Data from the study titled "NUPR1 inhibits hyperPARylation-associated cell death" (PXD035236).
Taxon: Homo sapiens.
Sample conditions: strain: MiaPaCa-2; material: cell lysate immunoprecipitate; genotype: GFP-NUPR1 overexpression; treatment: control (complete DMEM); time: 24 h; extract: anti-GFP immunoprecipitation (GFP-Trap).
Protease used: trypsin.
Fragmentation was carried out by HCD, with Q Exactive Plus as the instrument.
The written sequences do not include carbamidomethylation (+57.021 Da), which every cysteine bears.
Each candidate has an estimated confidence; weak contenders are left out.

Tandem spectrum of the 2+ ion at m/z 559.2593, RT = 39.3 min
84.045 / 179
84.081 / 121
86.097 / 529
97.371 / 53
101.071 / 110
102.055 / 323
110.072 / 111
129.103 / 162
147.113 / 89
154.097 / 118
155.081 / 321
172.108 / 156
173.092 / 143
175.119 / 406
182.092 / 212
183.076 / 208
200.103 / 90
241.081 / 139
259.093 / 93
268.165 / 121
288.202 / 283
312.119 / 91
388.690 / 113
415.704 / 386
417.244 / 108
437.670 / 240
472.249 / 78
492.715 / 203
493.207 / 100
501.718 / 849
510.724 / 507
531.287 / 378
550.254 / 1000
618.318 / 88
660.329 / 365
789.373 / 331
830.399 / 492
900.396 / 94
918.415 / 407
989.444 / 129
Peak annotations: prec-H2O++ (550.254) | imm(L/I) (86.097) | y7 (918.415) | y1 (175.119) | y4 (531.287) | y5 (660.329) | y6 (789.373) | imm(E) (102.055) | y2 (288.202) | b2-H2O (182.092) | b2-NH3 (183.076) | imm(E-H2O) (84.045) | a2 (172.108) | int. EE-H2O (241.081) | y8 (989.444) | a1 (101.071) | y3 (417.244) | y7-H2O (900.396) | int. EE (259.093) | b3-NH3 (312.119) | b2 (200.103)
Interpretation: QAEEENELR, high
Calculated monoisotopic mass: 1116.5047 Da
Mass error: -0.6 ppm
Share of listed intensity explained: 57%
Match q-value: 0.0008
Source protein: Formin-like protein 2 (FMNL2, Q96PY5)